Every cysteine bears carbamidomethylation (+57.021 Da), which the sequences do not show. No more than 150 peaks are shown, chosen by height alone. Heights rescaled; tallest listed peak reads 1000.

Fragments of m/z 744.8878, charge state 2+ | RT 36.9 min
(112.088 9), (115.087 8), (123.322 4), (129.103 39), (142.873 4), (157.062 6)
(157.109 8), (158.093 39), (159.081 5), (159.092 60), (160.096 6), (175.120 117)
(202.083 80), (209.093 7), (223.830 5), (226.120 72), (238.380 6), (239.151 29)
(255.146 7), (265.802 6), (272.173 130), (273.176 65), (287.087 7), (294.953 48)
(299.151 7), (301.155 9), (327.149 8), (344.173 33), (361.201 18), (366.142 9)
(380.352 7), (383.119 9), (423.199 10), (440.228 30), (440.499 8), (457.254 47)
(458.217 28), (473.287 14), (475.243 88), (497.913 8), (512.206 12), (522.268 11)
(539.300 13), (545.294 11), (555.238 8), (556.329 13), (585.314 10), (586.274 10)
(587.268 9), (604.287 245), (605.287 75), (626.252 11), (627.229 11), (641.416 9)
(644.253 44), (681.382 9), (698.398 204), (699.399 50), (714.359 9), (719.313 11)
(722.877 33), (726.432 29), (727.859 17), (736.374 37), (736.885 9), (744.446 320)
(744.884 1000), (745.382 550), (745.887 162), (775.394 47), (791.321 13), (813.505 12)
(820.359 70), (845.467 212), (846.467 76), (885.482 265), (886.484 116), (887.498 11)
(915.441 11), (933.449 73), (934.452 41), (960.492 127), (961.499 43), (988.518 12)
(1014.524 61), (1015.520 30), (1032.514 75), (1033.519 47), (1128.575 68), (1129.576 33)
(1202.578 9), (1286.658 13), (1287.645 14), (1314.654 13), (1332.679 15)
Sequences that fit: {"SNVRVITDENWR": "fairly high"}
Mods: none
Elemental formula: C63H101N21O21
Monoisotopic mass: 1487.7481 Da
Precursor mass error: +8.7 ppm
Explained intensity: 65%
Bond coverage: 10 of 11
From protein: Thioredoxin-related transmembrane protein 1 (TMX1, Q9H3N1)
Protein's organism: Homo sapiens
Precursor neutral mass: 1487.761 Da
Stretches of unproven order: S1-N2
Peak annotations:
112.088 → imm. R-NH3
157.109 → y1-H2O
158.093 → y1-NH3
159.092 → imm. W
160.096 → imm. W M+1
175.120 → y1
202.083 → b2
301.155 → b3
344.173 → y2-NH3
361.201 → y2
440.228 → b4-NH3
457.254 → b4
458.217 → y3-NH3
475.243 → y3
539.300 → b5-NH3
556.329 → b5
586.274 → y4-H2O
604.287 → y4
605.287 → y4 M+1
719.313 → y5
736.374 → precursor-NH3++
744.884 → precursor++
745.382 → precursor++ M+1
745.887 → precursor++ M+2
820.359 → y6
885.482 → b8
886.484 → b8 M+1
915.441 → y7-H2O
933.449 → y7
934.452 → y7 M+1
1014.524 → b9
1015.520 → b9 M+1
1032.514 → y8
1033.519 → y8 M+1
1128.575 → b10
1129.576 → b10 M+1
1286.658 → a11
1314.654 → b11

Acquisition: The specimen is from Homo sapiens. Protein cleavage by trypsin. The peptide ions were fragmented by HCD.